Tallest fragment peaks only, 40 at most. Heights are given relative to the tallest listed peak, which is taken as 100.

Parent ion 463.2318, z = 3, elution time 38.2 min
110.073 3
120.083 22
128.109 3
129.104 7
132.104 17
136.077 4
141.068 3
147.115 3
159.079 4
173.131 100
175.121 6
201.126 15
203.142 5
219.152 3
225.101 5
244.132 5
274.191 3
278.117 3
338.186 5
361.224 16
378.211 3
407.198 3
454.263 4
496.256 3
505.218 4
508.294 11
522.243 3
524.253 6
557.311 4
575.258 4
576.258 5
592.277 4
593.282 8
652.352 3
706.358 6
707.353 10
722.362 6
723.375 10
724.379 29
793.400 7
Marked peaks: y1 +R = 175.12; y2 +V = 274.19; y3 +S = 361.22; y4 +F = 508.29; y6 +GS = 652.35; b5 = 524.25; a2 = 159.08; a5 = 496.26; int SHL = 338.19; imm(H) = 110.07; imm(F) = 120.08
Sequence: GESHLPDGSFSVR (confidence 99%)
Chemical formula: C59H90N18O21
Share of listed intensity explained: 22%
Bond coverage: 6 of 12
Stretches of unproven order: G1-L5, P6-D7, G8-S9

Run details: Conditions of this sample: material: bacterial cells; medium: meat simulation medium; time: exponential growth phase. The proteins were cleaved with trypsin. Mass spectrometer: Q Exactive HF-X. Fragmentation method: HCD.